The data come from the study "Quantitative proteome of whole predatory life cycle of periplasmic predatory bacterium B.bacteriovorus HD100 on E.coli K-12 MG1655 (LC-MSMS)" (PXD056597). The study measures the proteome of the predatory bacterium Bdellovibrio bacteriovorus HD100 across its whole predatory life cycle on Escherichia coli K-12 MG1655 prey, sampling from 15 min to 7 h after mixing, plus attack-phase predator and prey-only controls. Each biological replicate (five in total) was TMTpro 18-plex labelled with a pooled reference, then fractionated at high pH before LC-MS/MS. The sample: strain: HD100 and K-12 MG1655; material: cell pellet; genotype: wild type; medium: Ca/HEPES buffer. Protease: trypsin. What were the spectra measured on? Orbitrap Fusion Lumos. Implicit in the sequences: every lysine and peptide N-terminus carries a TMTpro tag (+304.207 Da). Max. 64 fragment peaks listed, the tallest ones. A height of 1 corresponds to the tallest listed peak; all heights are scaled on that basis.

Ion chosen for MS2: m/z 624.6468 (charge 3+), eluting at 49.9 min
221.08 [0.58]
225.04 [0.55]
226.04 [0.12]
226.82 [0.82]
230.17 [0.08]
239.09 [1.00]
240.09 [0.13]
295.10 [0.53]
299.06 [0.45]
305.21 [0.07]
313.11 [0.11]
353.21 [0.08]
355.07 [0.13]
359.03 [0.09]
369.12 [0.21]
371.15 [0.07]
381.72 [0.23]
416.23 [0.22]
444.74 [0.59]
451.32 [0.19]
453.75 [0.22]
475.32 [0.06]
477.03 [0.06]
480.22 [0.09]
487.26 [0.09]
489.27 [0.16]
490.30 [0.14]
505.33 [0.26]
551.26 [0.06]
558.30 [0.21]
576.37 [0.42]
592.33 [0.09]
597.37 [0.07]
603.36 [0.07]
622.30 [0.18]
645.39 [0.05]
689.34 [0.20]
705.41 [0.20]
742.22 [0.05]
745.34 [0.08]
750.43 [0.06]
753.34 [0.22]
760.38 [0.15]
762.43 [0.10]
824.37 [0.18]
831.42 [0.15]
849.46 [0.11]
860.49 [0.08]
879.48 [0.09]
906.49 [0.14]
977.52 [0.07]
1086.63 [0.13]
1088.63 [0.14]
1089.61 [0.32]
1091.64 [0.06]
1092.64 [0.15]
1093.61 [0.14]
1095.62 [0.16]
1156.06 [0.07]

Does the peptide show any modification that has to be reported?
Yes. Present: oxidation on M15.

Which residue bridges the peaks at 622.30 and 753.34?
It works out to 131.04, which fits methionine (M) (residue mass 131.04).

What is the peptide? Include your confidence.
1) TVAEGSGAAAMAAAM(ox)SR	99%

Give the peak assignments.
480.22 y4
551.26 y5
622.30 y6
753.34 y7
824.37 y8
505.33 b2
576.37 b3
705.41 b4
762.43 b5
849.46 b6
906.49 b7
977.52 b8
416.23 y4-CH4SO
487.26 y5-CH4SO
558.30 y6-CH4SO
689.34 y7-CH4SO
760.38 y8-CH4SO
831.42 y9-CH4SO
305.21 tag ion

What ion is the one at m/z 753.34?
m/z 753.34: y7, the last 7 residues (MAAAMSR), charge 1+.